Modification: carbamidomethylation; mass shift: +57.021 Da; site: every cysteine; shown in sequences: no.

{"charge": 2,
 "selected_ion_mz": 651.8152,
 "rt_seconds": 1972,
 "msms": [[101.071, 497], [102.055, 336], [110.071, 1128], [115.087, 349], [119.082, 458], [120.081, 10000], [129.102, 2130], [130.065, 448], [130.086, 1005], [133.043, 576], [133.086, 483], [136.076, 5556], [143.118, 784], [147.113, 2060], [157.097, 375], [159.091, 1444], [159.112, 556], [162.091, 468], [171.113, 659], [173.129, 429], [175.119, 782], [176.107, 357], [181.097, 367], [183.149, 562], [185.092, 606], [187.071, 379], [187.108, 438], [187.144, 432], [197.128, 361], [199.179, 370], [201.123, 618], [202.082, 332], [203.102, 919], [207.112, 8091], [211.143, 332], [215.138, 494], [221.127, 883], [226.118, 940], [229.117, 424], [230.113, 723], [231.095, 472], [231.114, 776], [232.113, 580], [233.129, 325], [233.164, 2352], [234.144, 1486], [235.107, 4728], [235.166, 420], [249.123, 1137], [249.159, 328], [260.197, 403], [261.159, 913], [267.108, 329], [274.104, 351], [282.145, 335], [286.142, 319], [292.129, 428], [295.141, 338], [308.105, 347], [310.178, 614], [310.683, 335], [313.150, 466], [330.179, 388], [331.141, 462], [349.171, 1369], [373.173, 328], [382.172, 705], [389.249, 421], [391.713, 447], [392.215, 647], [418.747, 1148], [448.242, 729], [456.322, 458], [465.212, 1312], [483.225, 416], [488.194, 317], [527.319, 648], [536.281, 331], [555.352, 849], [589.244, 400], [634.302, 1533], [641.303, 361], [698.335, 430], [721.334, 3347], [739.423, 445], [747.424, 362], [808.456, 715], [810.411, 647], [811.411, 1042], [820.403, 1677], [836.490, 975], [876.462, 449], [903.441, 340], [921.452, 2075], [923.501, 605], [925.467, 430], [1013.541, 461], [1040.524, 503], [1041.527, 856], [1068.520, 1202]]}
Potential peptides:
1. SFFTVSGEVDSK	99%
PTMs: none | Formula: C58H87N13O21 | Calculated mass: 1301.6139 Da | Error: +1.5 ppm | Cleavages seen: 9 of 11 | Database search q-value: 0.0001 | Measured neutral mass: 1301.616 Da | Residues the ladder does not order: S1-F2, G7-E8
Identified fragments:
147.113  y1 +K
234.144  y2 +S
349.171  y3 +D
448.242  y4 +V
634.302  y6 +GE
721.334  y7 +S
820.403  y8 +V
921.452  y9 +T
1068.520  y10 +F
235.107  b2 +SF
382.172  b3 +F
483.225  b4 +T
129.102  y1-H2O
130.086  y1-NH3
903.441  y9-H2O
465.212  b4-H2O
207.112  a2
159.112  internal VS-CO
173.129  internal TV-CO
187.071  internal GE
187.108  internal VS
201.123  internal TV
221.127  internal FT-CO
229.117  internal EV
231.114  internal FT-H2O
249.123  internal FT
274.104  internal SGE
286.142  internal GEV
295.141  internal FF
373.173  internal VSGE
102.055  imm E
120.081  imm F

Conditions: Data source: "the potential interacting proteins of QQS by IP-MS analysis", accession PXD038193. Organism(s): Arabidopsis thaliana. Sample details: material: anthers; time: flower stage 12-15; genotype: QQS overexpression (35S:QQS-Flag); extract: anti-FLAG immunoprecipitation. Proteins were proteolysed with trypsin. Mass spectrometer LTQ, fragmentation HCD.